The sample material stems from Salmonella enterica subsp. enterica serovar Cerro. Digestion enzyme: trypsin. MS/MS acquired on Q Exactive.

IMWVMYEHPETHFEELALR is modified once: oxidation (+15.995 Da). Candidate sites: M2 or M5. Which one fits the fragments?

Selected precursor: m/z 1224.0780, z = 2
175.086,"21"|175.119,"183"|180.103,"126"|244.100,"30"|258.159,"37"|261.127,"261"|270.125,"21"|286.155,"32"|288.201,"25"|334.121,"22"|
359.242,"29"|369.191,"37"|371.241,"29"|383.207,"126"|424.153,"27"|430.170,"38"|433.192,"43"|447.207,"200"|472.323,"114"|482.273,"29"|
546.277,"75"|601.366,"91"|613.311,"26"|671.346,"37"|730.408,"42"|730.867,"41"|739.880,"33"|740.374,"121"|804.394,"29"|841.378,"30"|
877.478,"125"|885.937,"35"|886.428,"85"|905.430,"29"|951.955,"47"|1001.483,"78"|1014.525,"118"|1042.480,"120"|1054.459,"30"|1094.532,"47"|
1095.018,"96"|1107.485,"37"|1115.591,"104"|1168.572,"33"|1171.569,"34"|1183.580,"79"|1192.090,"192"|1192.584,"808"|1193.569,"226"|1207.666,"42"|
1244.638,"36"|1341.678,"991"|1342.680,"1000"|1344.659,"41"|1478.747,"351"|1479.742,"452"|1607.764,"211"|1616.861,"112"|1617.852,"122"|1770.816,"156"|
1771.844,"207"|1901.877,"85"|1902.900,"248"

M2 bears the modification, and the peptide is IM(+15.99)WVMYEHPETHFEELALR. The evidence from b2+ at 261.127, b3+ at 447.207 and y15+ at 1901.877 fits M2 and not M5.

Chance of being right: 99%
Peak assignments:
- 175.12: y1+
- 258.16: WV-CO internal
- 261.13: b2+
- 286.16: WV internal
- 288.20: y2+
- 334.12: M(+15.99)W internal
- 359.24: y3+
- 383.21: b3-CH4SO+
- 424.15: MYE internal
- 430.17: YEH internal
- 433.19: M(+15.99)WV internal
- 447.21: b3+
- 472.32: y4+
- 482.27: b4-CH4SO+
- 546.28: b4+
- 601.37: y5+
- 671.35: y11++
- 730.41: y6+
- 730.87: y12-H2O++
- 739.88: y12++
- 804.39: y13++
- 877.48: y7+
- 885.94: y14++
- 1014.53: y8+
- 1042.48: b8-CH4SO+
- 1115.59: y9+
- 1192.09: prec-CH4SO++
- 1244.64: y10+
- 1341.68: y11+
- 1342.68: y11+ iso1
- 1478.75: y12+
- 1479.74: y12+ iso1
- 1607.76: y13+
- 1770.82: y14+
- 1901.88: y15+